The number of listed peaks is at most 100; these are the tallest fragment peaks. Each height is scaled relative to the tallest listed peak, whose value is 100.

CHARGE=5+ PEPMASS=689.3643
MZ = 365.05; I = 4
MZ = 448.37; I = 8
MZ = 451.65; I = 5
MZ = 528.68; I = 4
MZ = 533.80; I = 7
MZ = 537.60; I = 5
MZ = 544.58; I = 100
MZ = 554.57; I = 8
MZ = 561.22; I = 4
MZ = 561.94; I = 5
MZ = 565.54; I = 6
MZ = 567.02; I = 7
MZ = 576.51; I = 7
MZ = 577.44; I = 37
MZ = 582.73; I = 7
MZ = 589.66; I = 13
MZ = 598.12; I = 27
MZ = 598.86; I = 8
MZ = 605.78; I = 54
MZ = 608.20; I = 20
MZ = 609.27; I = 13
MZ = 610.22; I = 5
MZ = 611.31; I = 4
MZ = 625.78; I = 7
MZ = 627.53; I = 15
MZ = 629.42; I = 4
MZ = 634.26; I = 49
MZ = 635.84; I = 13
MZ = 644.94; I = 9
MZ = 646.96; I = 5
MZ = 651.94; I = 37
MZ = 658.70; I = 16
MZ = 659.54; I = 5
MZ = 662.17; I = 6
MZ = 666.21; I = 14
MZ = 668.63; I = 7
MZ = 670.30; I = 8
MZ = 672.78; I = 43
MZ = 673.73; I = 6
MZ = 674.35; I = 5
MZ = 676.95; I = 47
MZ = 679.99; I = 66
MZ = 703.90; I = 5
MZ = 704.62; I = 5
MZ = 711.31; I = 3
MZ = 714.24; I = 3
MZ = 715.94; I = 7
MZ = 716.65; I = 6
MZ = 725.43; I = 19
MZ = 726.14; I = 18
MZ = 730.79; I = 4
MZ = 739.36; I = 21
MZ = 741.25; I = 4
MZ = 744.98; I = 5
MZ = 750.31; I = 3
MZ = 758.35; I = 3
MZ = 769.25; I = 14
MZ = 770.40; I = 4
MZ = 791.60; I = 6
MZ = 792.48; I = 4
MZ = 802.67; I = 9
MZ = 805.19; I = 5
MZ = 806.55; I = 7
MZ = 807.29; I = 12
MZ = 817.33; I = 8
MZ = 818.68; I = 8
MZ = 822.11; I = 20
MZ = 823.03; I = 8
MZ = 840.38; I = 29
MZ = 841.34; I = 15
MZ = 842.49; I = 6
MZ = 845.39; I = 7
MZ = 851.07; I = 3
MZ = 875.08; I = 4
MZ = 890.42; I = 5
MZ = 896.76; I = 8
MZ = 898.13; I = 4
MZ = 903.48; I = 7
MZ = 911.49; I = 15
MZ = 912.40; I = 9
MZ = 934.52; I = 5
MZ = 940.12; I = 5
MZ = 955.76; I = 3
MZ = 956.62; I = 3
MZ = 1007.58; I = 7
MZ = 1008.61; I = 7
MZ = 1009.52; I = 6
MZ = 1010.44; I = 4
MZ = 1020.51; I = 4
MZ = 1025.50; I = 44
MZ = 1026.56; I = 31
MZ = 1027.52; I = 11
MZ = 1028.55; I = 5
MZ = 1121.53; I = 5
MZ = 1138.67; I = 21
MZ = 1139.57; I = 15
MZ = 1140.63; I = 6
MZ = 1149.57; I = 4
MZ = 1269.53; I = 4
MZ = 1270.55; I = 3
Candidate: [TMTpro]-K[TMTpro]MM[Oxidation]DK[TMTpro]VEFVHMLNATMC[Carbamidomethyl]ATTR
ID confidence: about even, 50%
Alternatives: [TMTpro]-K[TMTpro]M[Oxidation]MDK[TMTpro]VEFVHMLNATMC[Carbamidomethyl]ATTR - about even, 45%
Positional isomers that this scan does not fully resolve.
Labelled peaks for the first candidate: 448.37 [y4], 608.20 [y5], 739.36 [y6], 840.38 [y7], 911.49 [y8], 1025.50 [y9], 1138.67 [y10], 1269.53 [y11], 703.90 [y12^2+], 769.25 [b11^3+], 841.34 [y7 13C], 912.40 [y8 13C], 1026.56 [y9 13C], 1139.57 [y10 13C], 1270.55 [y11 13C]

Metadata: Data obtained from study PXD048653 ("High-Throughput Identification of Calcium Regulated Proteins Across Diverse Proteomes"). The sample derives from Homo sapiens. HEK293T lysate mixed with EGTA, CaCl2, MgCl2 or both, heated 42-62 °C, soluble fraction collected; reduced, alkylated, SP3 cleanup, LysC/trypsin digestion, TMTpro labelling, fractionation; Orbitrap Eclipse LC-MS/MS. The sample: strain: HEK293T; material: cell lysate, soluble fraction after heating; treatment: thermal gradient 42-62 °C (PISA); fraction: 2. Peptides were produced with trypsin as the protease. Spectra were recorded on Orbitrap Eclipse using CID fragmentation. Fragment masses are of low resolution, good to about 0.5 m/z.